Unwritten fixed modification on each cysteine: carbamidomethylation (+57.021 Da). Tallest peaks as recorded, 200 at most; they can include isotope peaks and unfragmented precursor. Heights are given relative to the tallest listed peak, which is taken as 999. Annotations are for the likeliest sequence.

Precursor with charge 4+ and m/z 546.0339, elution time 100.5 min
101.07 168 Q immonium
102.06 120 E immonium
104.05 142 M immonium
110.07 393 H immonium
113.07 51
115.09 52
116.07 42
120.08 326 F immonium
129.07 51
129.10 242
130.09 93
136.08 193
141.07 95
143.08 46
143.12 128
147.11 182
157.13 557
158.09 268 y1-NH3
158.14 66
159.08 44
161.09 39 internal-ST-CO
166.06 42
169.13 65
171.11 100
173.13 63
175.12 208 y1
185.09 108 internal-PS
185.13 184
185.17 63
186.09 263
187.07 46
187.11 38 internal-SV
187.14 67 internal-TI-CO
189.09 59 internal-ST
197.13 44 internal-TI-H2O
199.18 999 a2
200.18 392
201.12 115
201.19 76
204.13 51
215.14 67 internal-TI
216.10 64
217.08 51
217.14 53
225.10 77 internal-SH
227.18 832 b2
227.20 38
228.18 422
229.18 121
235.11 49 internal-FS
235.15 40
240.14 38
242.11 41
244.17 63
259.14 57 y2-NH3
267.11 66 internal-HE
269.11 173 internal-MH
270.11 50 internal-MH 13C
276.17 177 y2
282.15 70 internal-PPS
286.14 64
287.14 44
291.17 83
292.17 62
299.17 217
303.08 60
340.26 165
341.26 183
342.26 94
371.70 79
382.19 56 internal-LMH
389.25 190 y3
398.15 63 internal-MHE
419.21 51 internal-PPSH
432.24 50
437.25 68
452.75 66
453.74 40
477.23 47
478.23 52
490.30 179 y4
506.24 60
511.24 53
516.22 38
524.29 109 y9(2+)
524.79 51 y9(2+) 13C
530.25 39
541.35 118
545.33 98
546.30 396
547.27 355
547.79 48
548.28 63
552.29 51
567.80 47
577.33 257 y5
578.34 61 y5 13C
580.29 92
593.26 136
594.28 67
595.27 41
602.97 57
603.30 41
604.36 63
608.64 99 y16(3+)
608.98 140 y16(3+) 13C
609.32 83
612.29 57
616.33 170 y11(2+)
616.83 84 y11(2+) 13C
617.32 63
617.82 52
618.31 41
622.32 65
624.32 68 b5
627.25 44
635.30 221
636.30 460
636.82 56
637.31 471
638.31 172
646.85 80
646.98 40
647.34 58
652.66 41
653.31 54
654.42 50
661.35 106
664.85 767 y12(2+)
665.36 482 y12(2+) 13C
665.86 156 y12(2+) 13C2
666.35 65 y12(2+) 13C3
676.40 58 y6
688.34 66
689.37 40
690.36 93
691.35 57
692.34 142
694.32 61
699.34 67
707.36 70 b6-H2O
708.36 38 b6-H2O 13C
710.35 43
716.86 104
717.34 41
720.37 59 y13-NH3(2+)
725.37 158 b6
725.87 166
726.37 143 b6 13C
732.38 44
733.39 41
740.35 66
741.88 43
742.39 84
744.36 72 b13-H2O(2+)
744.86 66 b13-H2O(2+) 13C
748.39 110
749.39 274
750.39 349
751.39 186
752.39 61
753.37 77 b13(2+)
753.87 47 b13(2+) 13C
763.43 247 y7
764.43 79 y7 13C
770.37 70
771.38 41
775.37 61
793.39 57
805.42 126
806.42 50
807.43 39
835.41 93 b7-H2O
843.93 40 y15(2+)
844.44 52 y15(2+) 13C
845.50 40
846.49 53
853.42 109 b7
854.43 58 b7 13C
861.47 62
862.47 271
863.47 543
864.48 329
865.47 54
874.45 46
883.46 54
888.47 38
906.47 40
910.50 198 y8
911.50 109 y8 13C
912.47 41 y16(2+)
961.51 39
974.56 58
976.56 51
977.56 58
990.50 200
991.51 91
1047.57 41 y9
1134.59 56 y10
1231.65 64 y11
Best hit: LLMHETQPPSHFSVSTITR [very strong]
Mass error: +0.8 ppm
Explained intensity: 40%
Bond coverage: 17 of 18
Source protein: Huntingtin (HTT, P42858)
Species: Homo sapiens
Neutral mass: 2180.106 Da
Stretches of unproven order: none

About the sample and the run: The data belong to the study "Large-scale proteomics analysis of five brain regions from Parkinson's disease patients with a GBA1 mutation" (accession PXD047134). Source organism: Homo sapiens. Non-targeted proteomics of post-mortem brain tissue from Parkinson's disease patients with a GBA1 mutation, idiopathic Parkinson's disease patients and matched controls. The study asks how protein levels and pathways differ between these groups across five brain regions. The sample: material: brain tissue; clinical group: idiopathic Parkinson's disease. Cleaved with trypsin. The measurements used Q Exactive HF as the mass spectrometer and HCD for fragmentation.